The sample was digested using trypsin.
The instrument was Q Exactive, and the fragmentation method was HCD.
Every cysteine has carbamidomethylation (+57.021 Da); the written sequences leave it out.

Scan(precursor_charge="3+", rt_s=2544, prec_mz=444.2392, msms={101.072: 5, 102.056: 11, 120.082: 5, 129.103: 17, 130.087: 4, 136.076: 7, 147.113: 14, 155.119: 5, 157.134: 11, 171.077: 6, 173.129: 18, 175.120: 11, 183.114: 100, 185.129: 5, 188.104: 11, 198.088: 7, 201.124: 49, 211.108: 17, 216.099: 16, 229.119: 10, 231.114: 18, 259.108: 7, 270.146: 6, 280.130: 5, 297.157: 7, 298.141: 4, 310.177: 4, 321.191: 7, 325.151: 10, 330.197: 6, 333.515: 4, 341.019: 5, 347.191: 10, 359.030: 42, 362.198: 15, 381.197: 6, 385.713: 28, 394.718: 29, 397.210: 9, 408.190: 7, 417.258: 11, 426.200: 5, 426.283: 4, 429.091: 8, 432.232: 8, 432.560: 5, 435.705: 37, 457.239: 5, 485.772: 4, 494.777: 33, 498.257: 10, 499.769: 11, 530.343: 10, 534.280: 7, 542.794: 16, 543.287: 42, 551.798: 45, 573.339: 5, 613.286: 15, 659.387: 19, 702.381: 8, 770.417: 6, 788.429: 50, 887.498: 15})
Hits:
1. TVQDVEERVQK [very strong]
Mods: none
Calculated mass: 1329.6888 Da
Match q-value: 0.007
Measured neutral mass: 1329.696 Da
Interpreted peaks: 183.11 -> b(2)-H2O | 788.43 -> y(6) | 201.12 -> b(2) | 394.72 -> y(6)++ | 385.71 -> y(6)-H2O++ | 659.39 -> y(5) | 173.13 -> a(2) | 129.10 -> y(1)-H2O | 211.11 -> internal-VE-H2O | 887.50 -> y(7) | 147.11 -> y(1) | 102.06 -> imm(E) | 229.12 -> internal-VE | 530.34 -> y(4) | 321.19 -> y(5)-H2O++ | 330.20 -> y(5)++ | 770.42 -> y(6)-H2O | 426.20 -> b(4)-H2O | 101.07 -> imm(Q) | 130.09 -> y(1)-NH3